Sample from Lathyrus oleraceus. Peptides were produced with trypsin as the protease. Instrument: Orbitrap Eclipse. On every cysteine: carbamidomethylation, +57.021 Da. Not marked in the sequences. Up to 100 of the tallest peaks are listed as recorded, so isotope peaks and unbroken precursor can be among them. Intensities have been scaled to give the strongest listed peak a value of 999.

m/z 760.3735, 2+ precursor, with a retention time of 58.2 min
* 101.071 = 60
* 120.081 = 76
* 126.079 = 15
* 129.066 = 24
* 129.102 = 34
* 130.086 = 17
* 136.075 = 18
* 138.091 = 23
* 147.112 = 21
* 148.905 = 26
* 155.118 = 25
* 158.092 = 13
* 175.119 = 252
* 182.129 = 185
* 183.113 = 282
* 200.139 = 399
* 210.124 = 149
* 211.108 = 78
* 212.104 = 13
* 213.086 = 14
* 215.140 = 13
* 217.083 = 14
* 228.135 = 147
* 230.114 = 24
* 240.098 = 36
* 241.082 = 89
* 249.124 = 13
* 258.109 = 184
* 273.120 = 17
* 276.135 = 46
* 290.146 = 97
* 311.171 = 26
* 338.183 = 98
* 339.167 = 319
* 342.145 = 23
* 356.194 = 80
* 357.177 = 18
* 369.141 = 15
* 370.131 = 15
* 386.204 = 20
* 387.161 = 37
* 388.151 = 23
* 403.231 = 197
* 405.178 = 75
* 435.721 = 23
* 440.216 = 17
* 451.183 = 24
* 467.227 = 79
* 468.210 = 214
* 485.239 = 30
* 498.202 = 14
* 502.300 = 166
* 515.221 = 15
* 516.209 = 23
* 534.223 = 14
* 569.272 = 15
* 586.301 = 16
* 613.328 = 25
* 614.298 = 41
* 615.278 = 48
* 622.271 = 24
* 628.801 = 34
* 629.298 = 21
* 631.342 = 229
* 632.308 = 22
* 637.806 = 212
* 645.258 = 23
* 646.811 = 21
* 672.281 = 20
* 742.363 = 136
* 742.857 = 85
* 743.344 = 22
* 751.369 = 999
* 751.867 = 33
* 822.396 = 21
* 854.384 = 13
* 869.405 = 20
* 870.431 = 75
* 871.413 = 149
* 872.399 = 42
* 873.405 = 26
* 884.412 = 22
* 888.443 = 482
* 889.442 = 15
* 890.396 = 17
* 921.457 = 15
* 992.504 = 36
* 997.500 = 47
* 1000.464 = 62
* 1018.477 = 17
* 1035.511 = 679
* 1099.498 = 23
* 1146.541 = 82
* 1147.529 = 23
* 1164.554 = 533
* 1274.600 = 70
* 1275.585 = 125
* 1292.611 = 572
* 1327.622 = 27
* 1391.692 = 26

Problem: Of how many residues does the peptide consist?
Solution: Peptide length = 12 residues.

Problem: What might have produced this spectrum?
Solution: QVQEFQEEVLDR
Estimated confidence: almost certain

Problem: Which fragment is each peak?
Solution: precursor-H2O 2+ at 751.37; y8 at 1035.51; y10 at 1292.61; y9 at 1164.55; y7 at 888.44; a2 at 200.14; b3-NH3 at 339.17; y1 at 175.12; y5 at 631.34; b4-NH3 at 468.21; y10-H2O 2+ at 637.81; y3 at 403.23; int QE at 258.11; y4 at 502.30; y7-NH3 at 871.41; b2-H2O at 210.12; b2 at 228.14; y10-NH3 at 1275.59; b3-H2O at 338.18; y2 at 290.15; y9-H2O at 1146.54; b3 at 356.19; b4-H2O at 467.23; b2-NH3 at 211.11; Imm-F at 120.08; y7-H2O at 870.43; int QEF at 405.18; y10-H2O at 1274.60; a1 at 101.07; b5-NH3 at 615.28; int FQ at 276.14; b5-H2O at 614.30; int QE-H2O at 240.10; precursor-H2O 2+ iso1 at 751.87; b4 at 485.24; b11-H2O at 1327.62; y11 at 1391.69; y5-H2O at 613.33; int QE-CO at 230.11; y7-H2O 2+ at 435.72; b9-H2O at 1099.50; y9-NH3 at 1147.53; b6-NH3 at 743.34; b5 at 632.31; y10 2+ at 646.81; y3-NH3 at 386.20; int VQE at 357.18; y8-NH3 at 1018.48; y2-NH3 at 273.12; y7 iso1 at 889.44; int EFQE at 534.22; y1-NH3 at 158.09

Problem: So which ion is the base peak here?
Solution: m/z 751.369 corresponds to precursor-H2O 2+, i.e. the whole peptide after loss of water.

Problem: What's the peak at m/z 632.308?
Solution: m/z 632.308, ion b5, the first 5 residues (QVQEF), charge 1+.